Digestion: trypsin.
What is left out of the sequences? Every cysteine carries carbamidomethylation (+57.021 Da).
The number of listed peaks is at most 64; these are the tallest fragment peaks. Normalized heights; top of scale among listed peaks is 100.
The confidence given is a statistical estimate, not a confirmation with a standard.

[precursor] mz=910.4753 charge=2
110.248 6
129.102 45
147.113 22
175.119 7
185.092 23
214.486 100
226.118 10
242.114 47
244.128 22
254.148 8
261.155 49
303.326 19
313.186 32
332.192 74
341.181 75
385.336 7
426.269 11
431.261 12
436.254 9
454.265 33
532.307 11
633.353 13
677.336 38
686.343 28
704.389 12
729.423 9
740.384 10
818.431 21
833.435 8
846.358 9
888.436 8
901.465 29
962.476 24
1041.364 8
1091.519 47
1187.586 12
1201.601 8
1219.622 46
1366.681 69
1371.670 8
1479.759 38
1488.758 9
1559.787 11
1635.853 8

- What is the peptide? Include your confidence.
  SPGVIFKEEEATTVANK [0.99]

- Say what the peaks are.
  341.181: b4+ | 332.192: y3+ | 1366.681: y12+ | 261.155: y2+ | 242.114: b3+ | 1091.519: y10+ | 1219.622: y11+ | 129.102: y1-H2O+ | 1479.759: y13+ | 454.265: b5+ | 313.186: a4+ | 901.465: precursor-H2O++ | 686.343: b13-H2O++ | 962.476: y9+ | 185.092: b2+ | 147.113: y1+ | 244.128: y2-NH3+ | 818.431: y15++ | 633.353: y6+ | 431.261: y4+ | 1187.586: b11+ | 704.389: y7+ | 1559.787: b15+ | 426.269: a5+ | 532.307: y5+ | 740.384: y13++ | 436.254: b5-H2O+ | 729.423: b7+ | 1488.758: b14+ | 1371.670: b13-H2O+ | 833.435: y8+ | 1635.853: y15+ | 254.148: internal PGV | 1201.601: y11-H2O+